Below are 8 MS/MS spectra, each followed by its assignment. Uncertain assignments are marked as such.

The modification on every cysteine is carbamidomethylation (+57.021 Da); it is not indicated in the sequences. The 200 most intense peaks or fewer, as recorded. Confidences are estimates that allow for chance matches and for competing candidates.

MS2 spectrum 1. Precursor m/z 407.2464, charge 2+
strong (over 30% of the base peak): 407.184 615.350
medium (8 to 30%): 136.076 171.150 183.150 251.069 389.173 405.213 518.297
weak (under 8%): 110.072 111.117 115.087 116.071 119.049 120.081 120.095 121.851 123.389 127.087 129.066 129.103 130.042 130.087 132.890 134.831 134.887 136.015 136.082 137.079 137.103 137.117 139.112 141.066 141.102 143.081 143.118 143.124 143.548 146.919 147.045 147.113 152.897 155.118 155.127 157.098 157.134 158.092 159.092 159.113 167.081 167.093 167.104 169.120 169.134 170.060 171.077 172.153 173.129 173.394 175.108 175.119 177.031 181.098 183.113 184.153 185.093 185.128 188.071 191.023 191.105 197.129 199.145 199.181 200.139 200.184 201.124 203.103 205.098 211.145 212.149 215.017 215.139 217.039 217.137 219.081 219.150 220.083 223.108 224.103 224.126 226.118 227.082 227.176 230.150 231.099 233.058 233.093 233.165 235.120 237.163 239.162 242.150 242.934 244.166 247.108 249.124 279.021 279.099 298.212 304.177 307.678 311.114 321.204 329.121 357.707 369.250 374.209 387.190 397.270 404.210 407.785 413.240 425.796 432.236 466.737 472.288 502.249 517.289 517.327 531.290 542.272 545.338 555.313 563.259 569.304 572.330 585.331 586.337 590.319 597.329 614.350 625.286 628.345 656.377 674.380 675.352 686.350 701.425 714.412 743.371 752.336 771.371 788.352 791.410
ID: VVPLYGR(+10)
Estimated probability: 0.99
What each peak is: 185.128 y(1), 242.150 y(2), 405.213 y(3), 518.297 y(4), 615.350 y(5), 199.145 b(2), 171.150 a(2), 169.134 int VP-28, 183.150 int PL-28, 197.129 int VP, 211.145 int PL, 374.209 int PLY, 136.076 imm Y, 137.079 imm Y M+1, 172.153 a(2) M+1, 184.153 int PL-28 M+1, 212.149 int PL M+1

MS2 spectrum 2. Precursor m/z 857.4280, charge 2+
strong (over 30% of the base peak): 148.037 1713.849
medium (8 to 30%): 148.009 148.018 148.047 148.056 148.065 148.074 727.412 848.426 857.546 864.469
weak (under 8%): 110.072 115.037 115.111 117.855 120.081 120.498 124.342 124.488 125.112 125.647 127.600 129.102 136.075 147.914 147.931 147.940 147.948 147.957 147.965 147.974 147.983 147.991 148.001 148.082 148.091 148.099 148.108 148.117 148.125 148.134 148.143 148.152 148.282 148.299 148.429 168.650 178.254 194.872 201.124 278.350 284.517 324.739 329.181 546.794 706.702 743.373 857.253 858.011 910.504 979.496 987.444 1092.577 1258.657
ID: EVTYELDHPGFQIR(+10)
Estimated probability: 0.70
Alternative assignments: something else - 0.30
What each peak is: 727.412 y(6), 864.469 y(7), 979.496 y(8), 1092.577 y(9), 546.794 y(9)(2+), 743.373 y(12)(2+), 987.444 b(8), 201.124 a(2), 848.426 parent-18(2+), 1713.849 parent, 110.072 imm H, 120.081 imm F, 136.075 imm Y

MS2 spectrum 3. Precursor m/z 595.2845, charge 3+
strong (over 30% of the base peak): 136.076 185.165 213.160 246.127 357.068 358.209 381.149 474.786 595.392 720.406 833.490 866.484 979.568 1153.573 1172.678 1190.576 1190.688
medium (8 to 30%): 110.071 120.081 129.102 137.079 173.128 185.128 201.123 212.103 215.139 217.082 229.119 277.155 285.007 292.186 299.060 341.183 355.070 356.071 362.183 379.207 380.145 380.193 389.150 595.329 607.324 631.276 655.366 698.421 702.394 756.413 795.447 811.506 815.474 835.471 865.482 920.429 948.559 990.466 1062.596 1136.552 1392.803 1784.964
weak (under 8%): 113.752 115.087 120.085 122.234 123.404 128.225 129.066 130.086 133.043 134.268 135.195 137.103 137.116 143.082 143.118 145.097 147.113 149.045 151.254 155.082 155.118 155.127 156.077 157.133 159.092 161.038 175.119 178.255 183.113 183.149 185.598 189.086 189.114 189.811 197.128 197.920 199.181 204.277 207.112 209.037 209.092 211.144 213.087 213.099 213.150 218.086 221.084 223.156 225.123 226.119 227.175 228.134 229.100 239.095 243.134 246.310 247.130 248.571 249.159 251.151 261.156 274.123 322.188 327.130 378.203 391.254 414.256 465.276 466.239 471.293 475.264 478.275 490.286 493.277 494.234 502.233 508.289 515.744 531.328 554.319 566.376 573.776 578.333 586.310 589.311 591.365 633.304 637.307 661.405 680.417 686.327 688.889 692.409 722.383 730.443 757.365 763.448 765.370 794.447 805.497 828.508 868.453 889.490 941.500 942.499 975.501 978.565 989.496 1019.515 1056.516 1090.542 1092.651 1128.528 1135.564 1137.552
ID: CIDLEPDNATTYVHK(+8)
Estimated probability: 0.95
What each peak is: 155.127 y(1), 292.186 y(2), 391.254 y(3), 554.319 y(4), 655.366 y(5), 756.413 y(6), 941.500 y(8), 1056.516 y(9), 1153.573 y(10), 274.123 b(2), 389.150 b(3), 502.233 b(4), 631.276 b(5), 137.116 y(1)-18, 1135.564 y(10)-18, 1136.552 y(10)-17, 633.304 y(11)-17(2+), 133.043 a(1), 246.127 a(2), 110.071 imm H, 136.076 imm Y, 137.079 imm Y M+1, 247.130 a(2) M+1, 942.499 y(8) M+1, 1137.552 y(10)-17 M+1

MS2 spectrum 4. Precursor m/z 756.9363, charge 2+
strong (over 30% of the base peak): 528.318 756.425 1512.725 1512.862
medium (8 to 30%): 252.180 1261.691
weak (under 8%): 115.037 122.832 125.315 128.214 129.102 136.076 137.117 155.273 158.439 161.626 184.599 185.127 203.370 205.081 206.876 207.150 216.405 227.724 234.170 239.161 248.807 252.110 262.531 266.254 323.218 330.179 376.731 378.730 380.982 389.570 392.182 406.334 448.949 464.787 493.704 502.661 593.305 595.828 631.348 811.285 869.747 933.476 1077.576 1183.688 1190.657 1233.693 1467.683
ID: YR(+10)PPPQTNLLAPK(+8)
Estimated probability: 0.90
What each peak is: 252.180 y(2), 323.218 y(3), 1183.688 y(11), 330.179 b(2), 1077.576 b(9), 1190.657 b(10), 595.828 b(10)(2+), 1261.691 b(11), 631.348 b(11)(2+), 137.117 y(1)-18, 234.170 y(2)-18, 1233.693 a(11), 1512.862 parent, 136.076 imm Y

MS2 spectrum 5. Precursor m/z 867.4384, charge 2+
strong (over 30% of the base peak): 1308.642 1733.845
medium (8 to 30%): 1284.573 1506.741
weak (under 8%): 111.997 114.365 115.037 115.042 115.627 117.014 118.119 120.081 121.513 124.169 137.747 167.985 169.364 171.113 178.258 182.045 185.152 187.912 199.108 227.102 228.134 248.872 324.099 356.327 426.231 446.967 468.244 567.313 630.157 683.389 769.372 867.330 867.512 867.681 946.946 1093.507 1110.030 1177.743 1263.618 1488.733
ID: LNPTPGSNAISDVPGER(+10)
Estimated probability: 0.90
What each peak is: 468.244 y(4), 567.313 y(5), 769.372 y(7), 1308.642 y(13), 1506.741 y(15), 228.134 b(2), 426.231 b(4), 1488.733 y(15)-18, 171.113 int PT-28, 199.108 int PT

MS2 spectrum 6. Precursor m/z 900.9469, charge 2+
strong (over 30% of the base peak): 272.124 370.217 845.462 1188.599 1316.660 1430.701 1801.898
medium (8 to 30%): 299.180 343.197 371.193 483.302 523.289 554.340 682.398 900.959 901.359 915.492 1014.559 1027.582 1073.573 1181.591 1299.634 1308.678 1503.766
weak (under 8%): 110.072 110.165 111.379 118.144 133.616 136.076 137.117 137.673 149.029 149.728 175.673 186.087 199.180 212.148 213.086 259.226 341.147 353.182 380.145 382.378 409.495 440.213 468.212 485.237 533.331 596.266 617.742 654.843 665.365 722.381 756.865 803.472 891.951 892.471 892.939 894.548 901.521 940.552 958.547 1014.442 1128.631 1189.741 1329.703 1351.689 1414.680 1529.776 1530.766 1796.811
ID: GDVVNQDDLYQALASGK(+8)
Estimated probability: 0.99
What each peak is: 212.148 y(2), 299.180 y(3), 370.217 y(4), 483.302 y(5), 554.340 y(6), 682.398 y(7), 845.462 y(8), 958.547 y(9), 1073.573 y(10), 1188.599 y(11), 1316.660 y(12), 1430.701 y(13), 1529.776 y(14), 272.124 b(3), 371.193 b(4), 485.237 b(5), 137.117 y(1)-18, 665.365 y(7)-17, 1299.634 y(12)-17, 353.182 b(4)-18, 468.212 b(5)-17, 596.266 b(6)-17, 343.197 a(4), 891.951 parent-18(2+), 136.076 imm Y, 1530.766 y(14) M+1

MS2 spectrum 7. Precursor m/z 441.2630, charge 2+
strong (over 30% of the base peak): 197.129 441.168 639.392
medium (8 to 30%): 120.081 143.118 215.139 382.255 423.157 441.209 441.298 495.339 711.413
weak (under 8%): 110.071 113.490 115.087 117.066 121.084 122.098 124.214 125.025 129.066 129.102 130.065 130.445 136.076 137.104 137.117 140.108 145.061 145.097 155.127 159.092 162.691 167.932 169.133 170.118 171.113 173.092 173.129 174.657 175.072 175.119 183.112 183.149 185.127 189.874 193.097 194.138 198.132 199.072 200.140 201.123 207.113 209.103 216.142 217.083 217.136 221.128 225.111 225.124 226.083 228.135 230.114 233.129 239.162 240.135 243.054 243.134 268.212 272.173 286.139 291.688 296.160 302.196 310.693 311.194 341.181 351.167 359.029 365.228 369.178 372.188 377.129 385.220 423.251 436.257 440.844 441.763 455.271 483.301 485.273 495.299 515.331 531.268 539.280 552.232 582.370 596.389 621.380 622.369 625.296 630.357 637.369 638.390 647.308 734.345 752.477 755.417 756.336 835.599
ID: EIGSINLK(+8)
Estimated probability: 0.99
What each peak is: 155.127 y(1), 268.212 y(2), 382.255 y(3), 495.339 y(4), 582.370 y(5), 291.688 y(5)(2+), 639.392 y(6), 752.477 y(7), 243.134 b(2), 137.117 y(1)-18, 365.228 y(3)-17, 621.380 y(6)-18, 622.369 y(6)-17, 311.194 y(6)-18(2+), 225.124 b(2)-18, 369.178 b(4)-18, 215.139 a(2), 117.066 int GS-28, 143.118 int IG-28, 145.061 int GS, 171.113 int IG, 173.129 int SI-28, 183.112 int SI-18, 200.140 int IN-28, 201.123 int SI, 228.135 int IN, 372.188 int GSIN, 216.142 a(2) M+1

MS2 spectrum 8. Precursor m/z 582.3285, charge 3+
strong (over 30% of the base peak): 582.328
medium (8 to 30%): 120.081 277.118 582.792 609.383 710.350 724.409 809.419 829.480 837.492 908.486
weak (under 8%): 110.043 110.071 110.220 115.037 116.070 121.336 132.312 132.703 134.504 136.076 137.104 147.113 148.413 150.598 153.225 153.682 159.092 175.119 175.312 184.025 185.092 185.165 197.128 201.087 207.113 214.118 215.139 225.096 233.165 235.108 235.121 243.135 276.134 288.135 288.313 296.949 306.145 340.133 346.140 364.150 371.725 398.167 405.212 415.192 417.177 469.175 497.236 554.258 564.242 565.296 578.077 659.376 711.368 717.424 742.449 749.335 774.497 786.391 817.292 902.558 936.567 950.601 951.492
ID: SR(+10)PPFDVVIDGLNVAK(+8)
Estimated probability: 0.85
Alternative assignments: something else - 0.15
What each peak is: 609.383 y(6), 724.409 y(7), 837.492 y(8), 936.567 y(9), 829.480 y(15)(2+), 710.350 b(6), 809.419 b(7), 405.212 b(7)(2+), 908.486 b(8), 582.328 parent(3+), 120.081 imm F

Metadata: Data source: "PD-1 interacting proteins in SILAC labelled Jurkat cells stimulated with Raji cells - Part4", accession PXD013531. Source organism: Homo sapiens. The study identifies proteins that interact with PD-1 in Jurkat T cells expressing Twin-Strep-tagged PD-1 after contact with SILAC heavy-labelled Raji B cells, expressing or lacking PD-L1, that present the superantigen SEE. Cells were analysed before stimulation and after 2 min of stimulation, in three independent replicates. The proteins were cleaved with trypsin. Acquired on Orbitrap Fusion Lumos. These are deconvoluted peaks, so an ion of higher charge, the precursor included, can appear at its 1+ m/z.